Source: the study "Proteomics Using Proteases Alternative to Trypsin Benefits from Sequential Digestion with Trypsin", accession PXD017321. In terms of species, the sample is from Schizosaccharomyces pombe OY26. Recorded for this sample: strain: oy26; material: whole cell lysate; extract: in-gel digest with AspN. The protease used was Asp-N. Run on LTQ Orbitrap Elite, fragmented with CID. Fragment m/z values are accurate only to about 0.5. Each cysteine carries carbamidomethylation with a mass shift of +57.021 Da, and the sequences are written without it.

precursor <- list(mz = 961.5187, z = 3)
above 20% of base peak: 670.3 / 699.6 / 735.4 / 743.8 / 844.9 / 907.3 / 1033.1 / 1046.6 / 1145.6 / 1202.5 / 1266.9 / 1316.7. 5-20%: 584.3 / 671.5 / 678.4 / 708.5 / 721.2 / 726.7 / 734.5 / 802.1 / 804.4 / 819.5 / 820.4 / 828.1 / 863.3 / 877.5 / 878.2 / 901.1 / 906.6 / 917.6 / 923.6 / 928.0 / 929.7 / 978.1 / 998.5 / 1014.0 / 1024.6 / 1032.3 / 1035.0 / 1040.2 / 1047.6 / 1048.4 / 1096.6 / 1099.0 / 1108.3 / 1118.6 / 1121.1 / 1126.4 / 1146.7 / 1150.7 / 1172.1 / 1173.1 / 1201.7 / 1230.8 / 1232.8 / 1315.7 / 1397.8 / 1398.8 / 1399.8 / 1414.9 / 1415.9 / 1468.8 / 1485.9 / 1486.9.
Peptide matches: {"DNKLIGNFQLTGIAPAPKGQPQIEVSF": "90%"}
Modifications: none
Formula: C131H208N34O39
Calculated monoisotopic mass: 2881.5338 Da
Share of listed intensity explained: 26%
Cleavages seen: 8 of 26
Marked peaks: [(743.8, "b14^2"), (735.4, "y14^2"), (1145.6, "b22^2"), (699.6, "y13^2"), (1397.8, "y13"), (1201.7, "b23^2"), (1398.8, "y13 13C"), (1485.9, "b14"), (819.5, "y7"), (906.6, "b26^3"), (1414.9, "b13"), (1315.7, "b25^2"), (584.3, "b5"), (1468.8, "y14")]